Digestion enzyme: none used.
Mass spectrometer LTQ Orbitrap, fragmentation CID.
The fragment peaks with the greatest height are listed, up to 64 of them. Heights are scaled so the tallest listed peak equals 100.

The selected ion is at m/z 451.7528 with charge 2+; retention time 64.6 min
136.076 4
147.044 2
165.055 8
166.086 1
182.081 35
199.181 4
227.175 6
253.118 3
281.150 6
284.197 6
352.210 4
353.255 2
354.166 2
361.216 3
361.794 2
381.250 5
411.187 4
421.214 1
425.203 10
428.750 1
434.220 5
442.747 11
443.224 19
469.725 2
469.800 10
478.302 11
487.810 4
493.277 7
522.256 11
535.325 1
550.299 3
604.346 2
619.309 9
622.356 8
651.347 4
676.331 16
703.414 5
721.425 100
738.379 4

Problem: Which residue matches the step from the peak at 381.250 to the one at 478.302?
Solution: Observed 97.052, residue mass 97.053, matched to proline (P).

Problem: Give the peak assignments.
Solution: 182.081 = y1 +Y, 281.150 = y2 +V, 425.203 = y4 +GS, 522.256 = y5 +P, 619.309 = y6 +P, 676.331 = y7 +G, 227.175 = b2 +IL, 284.197 = b3 +G, 381.250 = b4 +P, 478.302 = b5 +P, 535.325 = b6 +G, 622.356 = b7 +S, 721.425 = b8 +V, 604.346 = b7-H2O, 703.414 = b8-H2O, 199.181 = a2, 353.255 = a4, 442.747 = precursor-H2O^2, 136.076 = immonium Y

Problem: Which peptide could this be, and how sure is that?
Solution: ILGPPGSVY
Estimated confidence: 99%

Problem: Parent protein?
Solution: Ubiquitin-conjugating enzyme E2 E1 (UBE2E1, P51965), residues 83 to 91 (other genes whose proteins hold it: 2).